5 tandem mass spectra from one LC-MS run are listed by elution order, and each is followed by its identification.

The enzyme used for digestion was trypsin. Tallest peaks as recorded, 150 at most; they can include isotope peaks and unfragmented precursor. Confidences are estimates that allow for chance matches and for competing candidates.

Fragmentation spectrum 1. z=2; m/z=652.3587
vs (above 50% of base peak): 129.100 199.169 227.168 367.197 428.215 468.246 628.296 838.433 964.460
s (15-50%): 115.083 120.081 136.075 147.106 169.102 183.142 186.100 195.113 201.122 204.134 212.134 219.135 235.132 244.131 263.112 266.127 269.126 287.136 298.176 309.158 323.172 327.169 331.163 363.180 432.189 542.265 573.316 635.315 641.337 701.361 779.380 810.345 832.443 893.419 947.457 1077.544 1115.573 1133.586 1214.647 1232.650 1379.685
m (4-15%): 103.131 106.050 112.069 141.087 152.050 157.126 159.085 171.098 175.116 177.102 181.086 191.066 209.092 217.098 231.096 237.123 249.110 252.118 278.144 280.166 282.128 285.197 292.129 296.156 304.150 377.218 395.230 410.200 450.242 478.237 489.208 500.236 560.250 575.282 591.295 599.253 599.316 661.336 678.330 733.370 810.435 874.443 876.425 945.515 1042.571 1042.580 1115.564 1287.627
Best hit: ILIANTSLDTDK [90%]
Modified residues: none
Identified fragments: 244.131 = y2-H2O | 591.295 = y5 | 678.330 = y6 | 779.380 = y7 | 893.419 = y8 | 964.460 = y9 | 1042.580 = b10 | 1077.544 = y10

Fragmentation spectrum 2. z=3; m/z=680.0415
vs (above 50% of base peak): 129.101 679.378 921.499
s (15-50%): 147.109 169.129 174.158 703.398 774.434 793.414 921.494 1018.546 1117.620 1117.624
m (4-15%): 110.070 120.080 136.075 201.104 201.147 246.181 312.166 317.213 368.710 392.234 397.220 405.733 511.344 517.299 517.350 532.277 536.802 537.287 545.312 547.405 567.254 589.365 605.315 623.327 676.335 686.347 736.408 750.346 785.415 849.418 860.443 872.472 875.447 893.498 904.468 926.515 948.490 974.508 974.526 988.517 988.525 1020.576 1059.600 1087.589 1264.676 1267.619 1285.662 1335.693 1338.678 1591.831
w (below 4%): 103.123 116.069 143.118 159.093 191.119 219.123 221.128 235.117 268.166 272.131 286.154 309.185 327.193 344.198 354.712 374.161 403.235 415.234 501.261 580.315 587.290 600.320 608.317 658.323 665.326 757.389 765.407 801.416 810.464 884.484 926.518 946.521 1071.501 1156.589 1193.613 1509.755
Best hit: KAGQTHLGQPVFASVAEAVK [99%]
Modified residues: none
Identified fragments: 110.070 = imm H | 120.080 = b3-H2O^2 | 129.101 = y1-H2O | 246.181 = y2 | 312.166 = b6^2 | 317.213 = y3 | 344.198 = int PVF | 368.710 = b7^2 | 397.220 = b8^2 | 415.234 = int PVFA | 501.261 = b10-NH3^2 | 517.299 = y5 | 605.315 = b6-H2O | 623.327 = b6 | 703.398 = y7 | 736.408 = b7 | 774.434 = y8 | 893.498 = a9 | 904.468 = b9-NH3 | 921.494 = b9 | 921.499 = y9 | 946.521 = b19^2 | 1018.546 = b10 | 1020.576 = y10 | 1117.620 = b11 | 1117.624 = y11 | 1264.676 = b12 | 1285.662 = y13-NH3 | 1335.693 = b13

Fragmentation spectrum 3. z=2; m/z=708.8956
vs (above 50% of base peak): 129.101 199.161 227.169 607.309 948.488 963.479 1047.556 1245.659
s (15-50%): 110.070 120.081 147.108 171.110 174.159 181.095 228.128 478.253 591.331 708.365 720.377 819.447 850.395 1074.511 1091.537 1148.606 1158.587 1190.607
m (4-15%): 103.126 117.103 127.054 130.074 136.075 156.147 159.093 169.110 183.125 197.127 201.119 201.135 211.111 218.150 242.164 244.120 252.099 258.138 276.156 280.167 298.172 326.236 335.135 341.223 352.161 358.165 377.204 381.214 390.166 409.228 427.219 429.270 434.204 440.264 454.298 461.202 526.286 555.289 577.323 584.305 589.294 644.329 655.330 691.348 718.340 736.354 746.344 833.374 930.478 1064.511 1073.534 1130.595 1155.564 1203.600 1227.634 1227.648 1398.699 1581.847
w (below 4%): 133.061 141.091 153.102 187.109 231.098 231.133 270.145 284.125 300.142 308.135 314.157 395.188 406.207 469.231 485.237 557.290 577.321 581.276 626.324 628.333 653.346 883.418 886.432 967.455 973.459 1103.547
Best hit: IIVQLNEPEYAK [90%]
Modified residues: none
Identified fragments: 129.101 = y1-H2O | 136.075 = imm Y | 218.150 = y2 | 381.214 = y3 | 390.166 = int PEY | 454.298 = b4 | 461.202 = int PEYA | 485.237 = int QLNE | 589.294 = y5-H2O | 607.309 = y5 | 718.340 = y6-H2O | 736.354 = y6 | 833.374 = y7-NH3 | 850.395 = y7 | 963.479 = y8 | 1073.534 = y9-H2O | 1074.511 = y9-NH3 | 1091.537 = y9 | 1190.607 = y10

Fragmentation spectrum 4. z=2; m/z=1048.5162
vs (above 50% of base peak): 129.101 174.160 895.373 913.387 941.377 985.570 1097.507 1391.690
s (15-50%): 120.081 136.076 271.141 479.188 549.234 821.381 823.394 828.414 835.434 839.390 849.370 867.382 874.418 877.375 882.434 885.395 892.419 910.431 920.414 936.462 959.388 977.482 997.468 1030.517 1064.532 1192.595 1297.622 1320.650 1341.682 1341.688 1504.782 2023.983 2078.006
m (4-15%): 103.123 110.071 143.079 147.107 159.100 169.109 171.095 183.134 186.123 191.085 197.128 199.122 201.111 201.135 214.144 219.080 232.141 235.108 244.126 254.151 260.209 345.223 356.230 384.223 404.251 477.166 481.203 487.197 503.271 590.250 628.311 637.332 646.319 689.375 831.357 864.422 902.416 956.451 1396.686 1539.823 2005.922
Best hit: SMEMLIAQQQLGEYELGR [99%]
Modified residues: none
Identified fragments: 136.076 = imm Y | 191.085 = a2 | 219.080 = b2 | 232.141 = y2 | 345.223 = y3 | 637.332 = y5 | 823.394 = y7 | 936.462 = y8 | 1064.532 = y9 | 1192.595 = y10 | 1320.650 = y11 | 1391.690 = y12 | 1504.782 = y13

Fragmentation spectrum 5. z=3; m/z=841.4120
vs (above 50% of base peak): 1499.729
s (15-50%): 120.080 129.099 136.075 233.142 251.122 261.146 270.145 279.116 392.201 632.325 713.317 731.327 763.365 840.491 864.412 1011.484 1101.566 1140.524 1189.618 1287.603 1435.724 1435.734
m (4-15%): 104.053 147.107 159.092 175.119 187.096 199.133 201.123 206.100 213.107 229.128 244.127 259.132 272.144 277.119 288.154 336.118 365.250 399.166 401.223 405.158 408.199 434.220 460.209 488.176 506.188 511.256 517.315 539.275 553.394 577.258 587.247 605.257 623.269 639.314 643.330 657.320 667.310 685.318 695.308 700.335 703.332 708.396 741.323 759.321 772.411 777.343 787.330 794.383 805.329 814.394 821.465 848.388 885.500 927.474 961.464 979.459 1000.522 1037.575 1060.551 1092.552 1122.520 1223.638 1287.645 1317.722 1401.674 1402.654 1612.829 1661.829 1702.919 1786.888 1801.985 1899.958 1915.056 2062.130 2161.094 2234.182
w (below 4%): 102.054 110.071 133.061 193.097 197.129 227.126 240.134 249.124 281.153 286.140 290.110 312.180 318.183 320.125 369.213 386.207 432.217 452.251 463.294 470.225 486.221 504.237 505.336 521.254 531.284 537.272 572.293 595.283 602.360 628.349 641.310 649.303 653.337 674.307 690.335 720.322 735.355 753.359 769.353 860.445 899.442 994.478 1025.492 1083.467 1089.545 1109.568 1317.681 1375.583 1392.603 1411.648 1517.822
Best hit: DGYSTVISSIPDWTDLSIM[Oxidation]IHR [99%]
Modified residues: oxidation on M19
Identified fragments: 104.053 = imm M | 110.071 = imm H | 136.075 = imm Y | 159.092 = imm W | 175.119 = y1 | 270.145 = int STV-H2O | 288.154 = int STV | 312.180 = y2 | 336.118 = b3 | 399.166 = int PDW | 506.188 = b5-H2O | 572.293 = y4 | 605.257 = b6-H2O | 623.269 = b6 | 772.411 = y6 | 885.500 = y7 | 1000.522 = y8 | 1037.575 = y9-CH4SO | 1101.566 = y9 | 1287.645 = y10 | 1402.654 = y11 | 1435.734 = y12-CH4SO | 1499.729 = y12 | 1612.829 = y13 | 1786.888 = y15 | 1899.958 = y16
Probably mixed in: MFLFEFTMPTASEK (2+), giving 279.116 = b2 | 392.201 = b3 | 434.220 = y4 | 632.325 = y6 | 763.365 = y7 | 864.412 = y8 | 1011.484 = y9 | 1140.524 = y10